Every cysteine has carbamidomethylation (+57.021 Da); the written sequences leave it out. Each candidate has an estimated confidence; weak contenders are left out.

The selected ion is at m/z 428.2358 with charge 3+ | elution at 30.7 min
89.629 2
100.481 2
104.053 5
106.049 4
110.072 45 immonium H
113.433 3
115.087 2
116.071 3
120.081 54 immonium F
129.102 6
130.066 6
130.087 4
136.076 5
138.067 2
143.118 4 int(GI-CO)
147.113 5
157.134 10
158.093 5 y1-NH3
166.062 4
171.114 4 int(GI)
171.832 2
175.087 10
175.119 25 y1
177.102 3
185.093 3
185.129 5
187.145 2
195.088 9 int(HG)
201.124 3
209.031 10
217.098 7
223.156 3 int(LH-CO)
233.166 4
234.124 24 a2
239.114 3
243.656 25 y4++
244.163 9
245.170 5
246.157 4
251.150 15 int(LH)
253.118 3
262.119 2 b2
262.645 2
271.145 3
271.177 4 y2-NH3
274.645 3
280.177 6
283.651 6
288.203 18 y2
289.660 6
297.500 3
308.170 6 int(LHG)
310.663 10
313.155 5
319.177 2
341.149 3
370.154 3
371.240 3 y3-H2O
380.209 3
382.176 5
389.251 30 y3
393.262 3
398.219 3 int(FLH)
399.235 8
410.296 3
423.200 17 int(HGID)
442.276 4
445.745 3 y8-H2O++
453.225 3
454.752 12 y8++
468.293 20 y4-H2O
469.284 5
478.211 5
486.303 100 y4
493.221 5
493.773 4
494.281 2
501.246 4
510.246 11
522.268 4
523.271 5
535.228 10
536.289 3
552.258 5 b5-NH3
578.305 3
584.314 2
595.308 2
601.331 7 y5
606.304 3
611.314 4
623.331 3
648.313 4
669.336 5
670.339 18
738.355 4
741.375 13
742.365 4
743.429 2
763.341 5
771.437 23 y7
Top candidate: NFLHGIDPTLR 0.99
Formula: C58H91N17O16 | Share of listed intensity explained: 57% | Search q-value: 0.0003 | Measured neutral mass: 1281.686 Da | Order taken from the database: N1-F2, G5-I6

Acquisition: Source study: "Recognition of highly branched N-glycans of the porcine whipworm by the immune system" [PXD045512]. The sample was taken from Trichuris suis. Protein digestion was performed with trypsin. MS/MS acquired on Q Exactive.